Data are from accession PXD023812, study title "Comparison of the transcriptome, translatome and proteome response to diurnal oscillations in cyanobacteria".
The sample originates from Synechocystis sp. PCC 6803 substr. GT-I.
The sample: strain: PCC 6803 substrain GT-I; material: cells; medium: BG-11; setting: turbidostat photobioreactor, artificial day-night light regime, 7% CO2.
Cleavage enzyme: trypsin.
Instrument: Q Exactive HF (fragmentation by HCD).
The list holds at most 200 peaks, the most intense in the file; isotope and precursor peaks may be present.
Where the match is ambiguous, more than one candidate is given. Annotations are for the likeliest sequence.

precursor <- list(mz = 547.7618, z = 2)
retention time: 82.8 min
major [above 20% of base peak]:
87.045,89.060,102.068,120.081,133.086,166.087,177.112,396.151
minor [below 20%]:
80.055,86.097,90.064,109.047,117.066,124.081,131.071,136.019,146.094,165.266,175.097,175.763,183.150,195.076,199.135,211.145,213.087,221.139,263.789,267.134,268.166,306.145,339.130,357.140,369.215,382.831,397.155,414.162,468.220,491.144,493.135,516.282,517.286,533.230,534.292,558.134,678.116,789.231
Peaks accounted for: 86.097 -> imm. L/I; 120.081 -> imm. F; 166.087 -> y1; 195.076 -> b2-H2O; 213.087 -> b2; 267.134 -> y2; 268.166 -> internal PLG; 306.145 -> y3-H2O; 339.130 -> b4-H2O; 357.140 -> b4; 369.215 -> internal PLGT; 396.151 -> b5-H2O; 397.155 -> b5-H2O M+1; 414.162 -> b5; 516.282 -> y5-H2O; 517.286 -> y5-H2O M+1; 534.292 -> y5
Proposed peptide: [Gln->pyro-Glu]-QTGSGFPLGTF (very high)
Chemical formula: C51H71N11O16; Calculated monoisotopic mass: 1093.5080 Da; Precursor error: +0.9 ppm; Matched intensity: 34%; Backbone bonds with an ion: 6 of 10; Source protein: Sll0426 protein (sll0426, P74380); Species: Synechocystis sp.; Observed mass: 1093.509 Da